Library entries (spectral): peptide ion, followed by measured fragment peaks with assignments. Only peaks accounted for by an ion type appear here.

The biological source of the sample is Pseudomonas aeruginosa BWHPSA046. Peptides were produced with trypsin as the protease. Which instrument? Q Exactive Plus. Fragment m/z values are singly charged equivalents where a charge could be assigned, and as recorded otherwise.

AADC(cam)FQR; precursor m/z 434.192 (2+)
[84.045,14] "Q-NH3 immonium"
[101.071,9] "Q immonium"
[115.087,100] "a(2)"
[120.081,10] "F immonium"
[133.043,12] "C(cam) immonium"
[143.081,49] "b(2)"
[158.092,10] "y(1)-NH3"
[175.119,71] "y(1)"
[258.111,13] "b(3)"
[286.152,7] "y(2)-NH3"
[303.176,17] "y(2)"
[450.247,33] "y(3)"
[610.279,56] "y(4)"
[725.304,92] "y(5)"
[796.341,13] "y(6)"
Reliability: 0.99